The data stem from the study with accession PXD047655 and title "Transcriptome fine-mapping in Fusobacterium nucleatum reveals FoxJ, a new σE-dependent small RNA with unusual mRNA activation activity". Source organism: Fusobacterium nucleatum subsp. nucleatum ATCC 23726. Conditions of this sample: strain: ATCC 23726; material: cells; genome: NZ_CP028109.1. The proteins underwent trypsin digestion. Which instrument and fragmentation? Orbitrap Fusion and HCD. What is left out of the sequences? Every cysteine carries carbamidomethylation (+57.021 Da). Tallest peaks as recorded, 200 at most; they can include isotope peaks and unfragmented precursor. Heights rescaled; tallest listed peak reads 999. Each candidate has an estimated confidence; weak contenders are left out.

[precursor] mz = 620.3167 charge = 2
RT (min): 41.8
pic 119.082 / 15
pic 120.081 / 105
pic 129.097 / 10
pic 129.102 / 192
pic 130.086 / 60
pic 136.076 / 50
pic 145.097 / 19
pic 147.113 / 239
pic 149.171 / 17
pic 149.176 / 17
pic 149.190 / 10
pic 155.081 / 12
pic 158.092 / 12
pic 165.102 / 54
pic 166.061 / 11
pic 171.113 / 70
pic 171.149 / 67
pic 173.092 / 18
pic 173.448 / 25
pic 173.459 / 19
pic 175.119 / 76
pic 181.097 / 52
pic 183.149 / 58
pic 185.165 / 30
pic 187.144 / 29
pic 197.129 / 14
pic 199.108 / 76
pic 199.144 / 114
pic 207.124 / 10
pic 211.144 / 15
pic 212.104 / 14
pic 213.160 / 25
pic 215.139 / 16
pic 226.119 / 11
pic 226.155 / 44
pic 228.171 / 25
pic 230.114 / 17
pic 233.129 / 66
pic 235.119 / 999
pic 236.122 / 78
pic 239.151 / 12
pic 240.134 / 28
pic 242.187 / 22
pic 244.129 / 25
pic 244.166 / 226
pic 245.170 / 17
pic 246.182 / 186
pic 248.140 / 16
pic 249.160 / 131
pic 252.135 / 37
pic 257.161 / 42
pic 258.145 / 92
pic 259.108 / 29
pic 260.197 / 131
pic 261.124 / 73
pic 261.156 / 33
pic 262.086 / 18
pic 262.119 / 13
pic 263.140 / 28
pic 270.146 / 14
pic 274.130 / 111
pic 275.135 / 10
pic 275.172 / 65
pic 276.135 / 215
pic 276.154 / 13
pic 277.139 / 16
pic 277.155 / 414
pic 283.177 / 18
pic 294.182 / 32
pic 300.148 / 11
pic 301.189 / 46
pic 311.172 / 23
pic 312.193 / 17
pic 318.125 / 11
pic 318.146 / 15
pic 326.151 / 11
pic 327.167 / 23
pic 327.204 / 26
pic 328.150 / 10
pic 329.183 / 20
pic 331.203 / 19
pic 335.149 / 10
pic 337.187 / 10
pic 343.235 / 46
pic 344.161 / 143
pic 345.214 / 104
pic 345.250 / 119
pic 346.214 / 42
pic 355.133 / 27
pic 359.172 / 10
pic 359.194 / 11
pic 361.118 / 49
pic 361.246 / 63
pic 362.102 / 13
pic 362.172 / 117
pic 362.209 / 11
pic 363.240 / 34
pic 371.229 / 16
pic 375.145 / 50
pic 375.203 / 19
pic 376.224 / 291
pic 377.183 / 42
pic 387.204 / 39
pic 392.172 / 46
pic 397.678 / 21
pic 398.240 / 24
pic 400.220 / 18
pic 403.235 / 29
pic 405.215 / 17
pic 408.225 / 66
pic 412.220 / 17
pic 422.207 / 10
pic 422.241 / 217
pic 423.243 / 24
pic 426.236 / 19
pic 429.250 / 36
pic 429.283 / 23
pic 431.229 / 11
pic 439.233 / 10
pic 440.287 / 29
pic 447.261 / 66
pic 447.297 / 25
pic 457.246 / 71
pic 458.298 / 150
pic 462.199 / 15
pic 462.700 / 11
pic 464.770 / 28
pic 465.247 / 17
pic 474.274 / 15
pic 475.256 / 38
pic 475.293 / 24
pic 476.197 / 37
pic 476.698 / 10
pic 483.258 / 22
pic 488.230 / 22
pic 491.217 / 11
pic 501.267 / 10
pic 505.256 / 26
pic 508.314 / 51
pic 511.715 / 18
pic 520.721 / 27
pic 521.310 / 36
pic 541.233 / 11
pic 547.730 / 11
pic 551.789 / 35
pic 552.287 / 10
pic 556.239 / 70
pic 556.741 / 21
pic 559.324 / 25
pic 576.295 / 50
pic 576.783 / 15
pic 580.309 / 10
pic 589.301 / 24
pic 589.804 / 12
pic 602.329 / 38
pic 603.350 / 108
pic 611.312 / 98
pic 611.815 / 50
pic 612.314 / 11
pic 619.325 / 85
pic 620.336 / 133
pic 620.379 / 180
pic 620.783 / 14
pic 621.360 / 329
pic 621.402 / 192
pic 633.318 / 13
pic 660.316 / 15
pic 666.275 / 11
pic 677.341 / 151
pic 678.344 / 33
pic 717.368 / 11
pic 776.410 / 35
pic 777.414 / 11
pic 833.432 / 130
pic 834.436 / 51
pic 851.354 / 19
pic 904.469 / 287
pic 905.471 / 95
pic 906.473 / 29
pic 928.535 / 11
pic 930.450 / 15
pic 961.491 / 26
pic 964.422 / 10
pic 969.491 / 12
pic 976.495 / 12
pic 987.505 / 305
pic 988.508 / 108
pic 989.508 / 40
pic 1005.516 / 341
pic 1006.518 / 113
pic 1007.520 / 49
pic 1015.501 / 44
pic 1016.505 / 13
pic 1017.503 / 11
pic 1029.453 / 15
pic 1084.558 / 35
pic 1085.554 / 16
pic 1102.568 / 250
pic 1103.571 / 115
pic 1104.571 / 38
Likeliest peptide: HPTAGVTAIGCR
Estimated probability: 0.99
Chemical formula: C51H86N18O16S
Error: -0.1 ppm
Intensity explained: 35%
Cleavages seen: 11 of 11
From protein: glutamate formimidoyltransferase (ftcD, D5RBK0)
Precursor neutral mass: 1238.619 Da
What each peak is: 235.119 b2, 1005.516 y10, 987.505 y10-18, 904.469 y9, 1102.568 y11, 677.341 y6, 833.432 y8, 1103.571 y11 iso1, 1006.518 y10 iso1, 988.508 y10-18 iso1, 611.312 parent-18(2+), 905.471 y9 iso1, 258.145 internal GVT, 236.122 b2 iso1, 175.119 y1, 834.436 y8 iso1, 611.815 parent-18(2+) iso1, 576.295 y5, 375.145 y3-17, 1007.520 y10 iso2, 392.172 y3, 989.508 y10-18 iso2, 1104.571 y11 iso2, 252.135 internal PTA-18, 776.410 y7, 551.789 y11(2+), 1084.558 y11-18, 678.344 y6 iso1, 906.473 y9 iso2, 240.134 internal GVT-18, 505.256 y4, 327.167 internal PTAG, 488.230 y4-17, 329.183 internal TAGV, 426.236 internal PTAGV, 230.114 internal TAG, 1085.554 y11-18 iso1, 660.316 y6-17, 212.104 internal TAG-18, 270.146 internal PTA, 158.092 y1-17, 612.314 parent-18(2+) iso2, 717.368 b8-18, 777.414 y7 iso1, 318.125 y2-17, 335.149 y2, 207.124 a2, 552.287 y11(2+) iso1